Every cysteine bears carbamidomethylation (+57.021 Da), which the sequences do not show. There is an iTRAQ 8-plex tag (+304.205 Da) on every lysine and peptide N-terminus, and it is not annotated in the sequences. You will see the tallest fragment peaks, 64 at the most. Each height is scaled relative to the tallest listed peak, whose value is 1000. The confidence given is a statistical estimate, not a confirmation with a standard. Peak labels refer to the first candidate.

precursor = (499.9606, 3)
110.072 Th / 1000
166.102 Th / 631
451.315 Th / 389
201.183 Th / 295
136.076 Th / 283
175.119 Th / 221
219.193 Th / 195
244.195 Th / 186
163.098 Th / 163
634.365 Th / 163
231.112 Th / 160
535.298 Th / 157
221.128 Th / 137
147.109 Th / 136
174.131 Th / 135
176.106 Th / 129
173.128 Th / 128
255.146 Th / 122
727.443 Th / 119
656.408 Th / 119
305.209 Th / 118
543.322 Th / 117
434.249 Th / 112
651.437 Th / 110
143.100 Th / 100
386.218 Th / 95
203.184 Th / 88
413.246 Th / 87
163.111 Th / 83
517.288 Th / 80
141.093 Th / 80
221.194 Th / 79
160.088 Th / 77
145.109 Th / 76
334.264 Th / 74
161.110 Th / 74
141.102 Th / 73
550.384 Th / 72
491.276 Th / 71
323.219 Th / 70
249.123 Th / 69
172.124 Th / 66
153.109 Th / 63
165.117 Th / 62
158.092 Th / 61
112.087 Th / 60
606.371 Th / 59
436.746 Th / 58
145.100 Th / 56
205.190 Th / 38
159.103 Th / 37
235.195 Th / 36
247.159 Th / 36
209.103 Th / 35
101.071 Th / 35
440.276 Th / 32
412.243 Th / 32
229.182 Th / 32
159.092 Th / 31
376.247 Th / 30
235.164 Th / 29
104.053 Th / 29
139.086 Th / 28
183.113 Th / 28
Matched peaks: 175.119 is y1 +R, 543.322 is y5, 656.408 is y6 +I, 727.443 is y7 +A, 434.249 is b1 +E, 535.298 is b2 +T, 634.365 is b3 +V, 386.218 is b4++ +H, 158.092 is y1-NH3, 255.146 is y2-NH3, 517.288 is b2-H2O, 606.371 is a3, 110.072 is immonium H, 112.087 is immonium R-NH3, 305.209 is cleaved tag
Rank 1: ETVHAIGTLPR, 99%
Formula: C59[13C]7H112N19[15N]O19; Share of listed intensity explained: 34%; Bonds covered: 7 of 10; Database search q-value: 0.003; Specificity: one end was not made by the enzyme

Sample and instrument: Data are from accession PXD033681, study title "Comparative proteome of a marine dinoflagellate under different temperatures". The sample derives from Prorocentrum donghaiense. Recorded for this sample: material: cells; medium: K medium in filtered seawater (30 psu); itraq mix: 19, 22, 25 and 28 °C, two biological replicates each. Proteolysis: trypsin. Run on Q Exactive, fragmented with HCD.